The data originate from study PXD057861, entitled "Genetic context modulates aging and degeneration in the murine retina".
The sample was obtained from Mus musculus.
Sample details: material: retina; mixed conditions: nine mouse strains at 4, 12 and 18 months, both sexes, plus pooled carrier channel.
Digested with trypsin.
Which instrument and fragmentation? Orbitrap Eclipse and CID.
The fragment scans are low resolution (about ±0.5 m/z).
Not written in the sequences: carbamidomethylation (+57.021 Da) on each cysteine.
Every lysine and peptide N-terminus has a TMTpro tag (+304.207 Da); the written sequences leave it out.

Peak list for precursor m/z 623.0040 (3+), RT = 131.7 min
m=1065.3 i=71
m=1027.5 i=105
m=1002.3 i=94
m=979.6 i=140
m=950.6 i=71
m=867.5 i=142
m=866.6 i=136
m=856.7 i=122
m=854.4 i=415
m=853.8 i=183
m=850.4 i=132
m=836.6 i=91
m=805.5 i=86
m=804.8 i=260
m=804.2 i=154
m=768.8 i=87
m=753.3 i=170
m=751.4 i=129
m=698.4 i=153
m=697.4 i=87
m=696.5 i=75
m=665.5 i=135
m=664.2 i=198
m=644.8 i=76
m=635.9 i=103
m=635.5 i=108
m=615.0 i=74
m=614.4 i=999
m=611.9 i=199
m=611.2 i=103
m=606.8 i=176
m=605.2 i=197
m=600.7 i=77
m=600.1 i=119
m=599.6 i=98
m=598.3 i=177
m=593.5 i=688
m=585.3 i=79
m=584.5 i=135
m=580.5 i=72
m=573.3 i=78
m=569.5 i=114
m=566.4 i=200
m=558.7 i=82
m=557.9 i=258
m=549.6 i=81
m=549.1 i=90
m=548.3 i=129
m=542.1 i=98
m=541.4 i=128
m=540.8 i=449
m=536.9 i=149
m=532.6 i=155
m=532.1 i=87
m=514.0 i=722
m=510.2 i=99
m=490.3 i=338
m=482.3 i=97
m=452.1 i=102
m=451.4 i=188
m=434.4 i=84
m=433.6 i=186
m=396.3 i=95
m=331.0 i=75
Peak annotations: 331.0: y4, 541.4: y6, 598.3: y7, 753.3: b4, 866.6: b5, 514.0: b6^2, 600.1: b8^2, 635.5: b9^2, 664.2: b10^2, 854.4: b14^2, 580.5: y7-H2O
Match: SITFLCGDAGPLAVAA
ID confidence: 90%
Modifications: only the fixed ones
Molecular formula: C77[13C]7H136N18[15N]2O25S
Calculated monoisotopic mass: 1865.9882 Da
Precursor mass error: +1.1 ppm
Intensity explained: 21%
Bonds covered: 8 of 15
Taxon: Mus musculus
Neutral mass: 1865.990 Da
Order taken from the database: S1-F4, G7-D8, P11-L12, A13-V14